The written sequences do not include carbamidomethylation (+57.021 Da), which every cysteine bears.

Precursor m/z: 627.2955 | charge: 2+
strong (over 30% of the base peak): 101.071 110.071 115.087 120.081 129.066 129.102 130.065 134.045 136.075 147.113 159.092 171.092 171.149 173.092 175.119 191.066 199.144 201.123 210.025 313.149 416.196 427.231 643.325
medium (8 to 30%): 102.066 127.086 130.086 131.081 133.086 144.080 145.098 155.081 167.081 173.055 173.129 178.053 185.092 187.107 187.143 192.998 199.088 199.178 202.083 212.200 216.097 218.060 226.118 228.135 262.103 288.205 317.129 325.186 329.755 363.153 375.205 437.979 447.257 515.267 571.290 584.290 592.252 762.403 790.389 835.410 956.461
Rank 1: VVGCVQFTTAGD - confident
PTMs: only the fixed ones; Molecular formula: C53H84N14O19S; Error: +0.5 ppm; Intensity explained: 33%; Bonds covered: 9 of 11; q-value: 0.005; Measured neutral mass: 1252.576 Da; Peptide ends: one end was not made by the enzyme; Residues the ladder does not order: G3-C4
Fragment annotation:
immonium Q: 101.071
immonium F: 120.081
y1: 134.045
a2: 171.149
y2-18: 173.055
y2: 191.066
b2: 199.144
y3: 262.103
int. VGC: 317.129
y4: 363.153
int. VQF: 375.205
b4: 416.196
b5: 515.267
b6: 643.325
b7: 790.389

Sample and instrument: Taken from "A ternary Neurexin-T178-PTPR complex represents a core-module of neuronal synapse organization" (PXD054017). Organisms in this study: Mus musculus and Rattus norvegicus. Protease for the digest: trypsin.